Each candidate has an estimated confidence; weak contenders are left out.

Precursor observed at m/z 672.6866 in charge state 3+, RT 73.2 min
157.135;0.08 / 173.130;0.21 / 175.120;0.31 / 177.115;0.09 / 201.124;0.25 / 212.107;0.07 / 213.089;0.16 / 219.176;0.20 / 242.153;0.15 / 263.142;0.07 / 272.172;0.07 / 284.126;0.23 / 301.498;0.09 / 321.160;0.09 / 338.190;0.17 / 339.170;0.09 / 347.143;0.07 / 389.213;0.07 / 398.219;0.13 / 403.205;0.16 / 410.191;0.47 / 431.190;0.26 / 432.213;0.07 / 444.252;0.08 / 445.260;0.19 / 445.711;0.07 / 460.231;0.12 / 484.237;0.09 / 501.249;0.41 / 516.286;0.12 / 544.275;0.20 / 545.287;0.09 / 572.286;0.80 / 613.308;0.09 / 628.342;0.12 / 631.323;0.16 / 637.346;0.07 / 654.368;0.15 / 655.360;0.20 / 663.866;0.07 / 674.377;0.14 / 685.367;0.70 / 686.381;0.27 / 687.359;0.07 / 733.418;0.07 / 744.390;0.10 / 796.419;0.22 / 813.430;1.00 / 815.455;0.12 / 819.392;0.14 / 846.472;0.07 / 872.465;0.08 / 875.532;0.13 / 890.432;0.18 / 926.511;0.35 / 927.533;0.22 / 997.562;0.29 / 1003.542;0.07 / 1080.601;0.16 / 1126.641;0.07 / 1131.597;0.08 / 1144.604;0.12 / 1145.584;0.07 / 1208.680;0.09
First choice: LSPDAFIQM[Oxidation]ALQLAYYR 99%
Molecular formula: C93H142N22O26S
Calculated monoisotopic mass: 2015.0186 Da
Precursor error: +9.6 ppm
Share of listed intensity explained: 53%
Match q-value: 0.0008
Species: Homo sapiens
Neutral mass: 2015.038 Da
Residues the ladder does not order: L1-S2, P3-A5
Explained peaks:
175.120 → y1
338.190 → y2
501.249 → y3
572.286 → y4
685.367 → y5
813.430 → y6
926.511 → y7
997.562 → y8
1144.604 → y9
201.124 → b2
484.237 → b5
631.323 → b6
744.390 → b7
872.465 → b8
321.160 → y2-NH3
796.419 → y6-NH3
613.308 → b6-H2O
173.130 → a2
213.089 → internal PD
242.153 → internal IQ
284.126 → internal PDA
347.143 → internal QM[Oxidation]A

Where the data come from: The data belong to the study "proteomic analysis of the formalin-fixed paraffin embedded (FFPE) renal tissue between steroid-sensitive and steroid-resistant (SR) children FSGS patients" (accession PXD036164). The biological source of the sample is Homo sapiens. Sample conditions: material: kidney biopsy, formalin-fixed paraffin-embedded; clinical group: focal segmental glomerulosclerosis (children). enzyme=trypsin. Instrument: Q Exactive HF, HCD.